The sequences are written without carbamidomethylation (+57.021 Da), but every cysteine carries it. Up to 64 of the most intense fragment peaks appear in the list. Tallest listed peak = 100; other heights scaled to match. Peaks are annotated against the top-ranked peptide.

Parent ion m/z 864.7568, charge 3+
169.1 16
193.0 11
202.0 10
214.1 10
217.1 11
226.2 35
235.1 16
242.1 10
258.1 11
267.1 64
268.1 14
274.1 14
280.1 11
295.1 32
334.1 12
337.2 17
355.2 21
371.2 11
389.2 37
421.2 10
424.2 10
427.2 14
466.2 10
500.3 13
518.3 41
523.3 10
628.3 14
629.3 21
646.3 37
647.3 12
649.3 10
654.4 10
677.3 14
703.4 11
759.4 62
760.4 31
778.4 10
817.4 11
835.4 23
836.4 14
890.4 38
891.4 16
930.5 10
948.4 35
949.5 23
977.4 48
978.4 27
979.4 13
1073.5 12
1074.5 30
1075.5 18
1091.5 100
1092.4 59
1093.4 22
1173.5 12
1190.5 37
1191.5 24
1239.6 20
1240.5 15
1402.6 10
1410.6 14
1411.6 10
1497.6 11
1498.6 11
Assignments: 226.2 = y2 | 389.2 = y3 | 518.3 = y4 | 646.3 = y5 | 759.4 = y6 | 890.4 = y7 | 977.4 = y8 | 1091.5 = y9 | 1190.5 = y10 | 1410.6 = y12 | 1497.6 = y13 | 295.1 = b2 | 424.2 = b3 | 778.4 = b7 | 835.4 = b8 | 948.4 = b9 | 1239.6 = b12 | 1402.6 = b13 | 371.2 = y3-H2O | 500.3 = y4-H2O | 628.3 = y5-H2O | 629.3 = y5-NH3 | 1073.5 = y9-H2O | 1074.5 = y9-NH3 | 817.4 = b8-H2O | 930.5 = b9-H2O | 267.1 = a2 | 649.3 = a6 | 677.3 = b6 or y11 2+ | 647.3 = y5 isotope | 760.4 = y6 isotope | 836.4 = b8 isotope | 891.4 = y7 isotope | 949.5 = b9 isotope | 978.4 = y8 isotope | 1075.5 = y9-NH3 isotope | 1092.4 = y9 isotope | 1191.5 = y10 isotope | 1240.5 = b12 isotope | 1411.6 = y12 isotope | 1498.6 = y13 isotope
First choice: FFEGPVTGIFSGYVNSMLQEYAK[Label:13C(6)15N(2)] (0.99)
Modified residues: a heavy SILAC label on K23
Protein: Exportin-2 (CSE1L, P55060)

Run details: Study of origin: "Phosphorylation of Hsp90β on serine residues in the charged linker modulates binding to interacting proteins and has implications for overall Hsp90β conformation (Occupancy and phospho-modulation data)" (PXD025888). The sample is from Homo sapiens. Instrument of acquisition: Orbitrap Fusion. Fragments were measured at unit resolution, so match them within 0.5 m/z.